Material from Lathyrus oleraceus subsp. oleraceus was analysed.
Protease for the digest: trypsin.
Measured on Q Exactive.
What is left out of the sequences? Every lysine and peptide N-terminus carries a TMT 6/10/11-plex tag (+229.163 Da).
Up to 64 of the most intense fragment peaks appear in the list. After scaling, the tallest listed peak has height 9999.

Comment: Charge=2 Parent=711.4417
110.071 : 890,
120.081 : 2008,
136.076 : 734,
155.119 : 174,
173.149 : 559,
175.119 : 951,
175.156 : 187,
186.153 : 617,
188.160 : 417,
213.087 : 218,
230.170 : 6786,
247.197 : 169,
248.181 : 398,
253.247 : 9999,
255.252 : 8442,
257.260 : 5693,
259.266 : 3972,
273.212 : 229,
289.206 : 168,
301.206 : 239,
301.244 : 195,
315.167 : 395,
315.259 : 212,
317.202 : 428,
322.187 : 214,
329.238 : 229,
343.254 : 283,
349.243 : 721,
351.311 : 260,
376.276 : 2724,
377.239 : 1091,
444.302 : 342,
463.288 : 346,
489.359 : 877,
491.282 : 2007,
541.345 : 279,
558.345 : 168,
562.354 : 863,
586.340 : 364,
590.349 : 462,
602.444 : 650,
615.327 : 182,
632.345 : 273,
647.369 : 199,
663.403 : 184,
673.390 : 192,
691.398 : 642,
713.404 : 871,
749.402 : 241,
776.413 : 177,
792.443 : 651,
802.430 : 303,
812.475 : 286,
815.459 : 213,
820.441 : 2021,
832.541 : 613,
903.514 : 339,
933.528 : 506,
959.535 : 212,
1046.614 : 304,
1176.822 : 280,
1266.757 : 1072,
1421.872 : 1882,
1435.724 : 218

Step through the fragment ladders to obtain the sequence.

For precursor m/z 711.4417 and charge 2+: neutral mass 1420.869 Da.

y series, reading in from the C-terminus, initial value water plus a proton (19.018):
y1 376.276: +357.258 = K(+229.16)
y2 489.359: +113.083 = L/I
y3 602.444: +113.085 = L/I
y5 832.541: +230.097 = possibly E + T, or M + V (order not shown)
How far from the last y ion to MH+? 589.34 = residues not identified by this step

b ions read from the N-terminal end; the starting point is a proton (1.007):
b1 377.239: +376.232 = F with the terminal +229.16
b2 491.282: +114.043 = N
b3 590.349: +99.067 = V
b4 691.398: +101.049 = T
b5 820.441: +129.043 = E
b6 933.528: +113.087 = L/I
b7 1046.614: +113.086 = L/I
The last b ion falls 357.25 short of MH+ minus water, which corresponds to K(+229.16)

The peptide FNVTEILK is the match, with a theoretical mass of 1420.870 Da. The steps do not tell L from I, so the letters chosen there are not shown by the ladders.

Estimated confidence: 99%
Peak annotations: 120.081 F immonium | 230.170 whole tag | 315.167 NVT internal | 349.243 a1 | 376.276 y1 | 377.239 b1 | 463.288 a2 | 489.359 y2 | 491.282 b2 | 562.354 a3 | 590.349 b3 | 602.444 y3 | 663.403 a4 | 673.390 b4-H2O | 691.398 b4 | 792.443 a5 | 802.430 b5-H2O | 820.441 b5 | 832.541 y5 | 933.528 b6 | 1046.614 b7 | 1421.872 p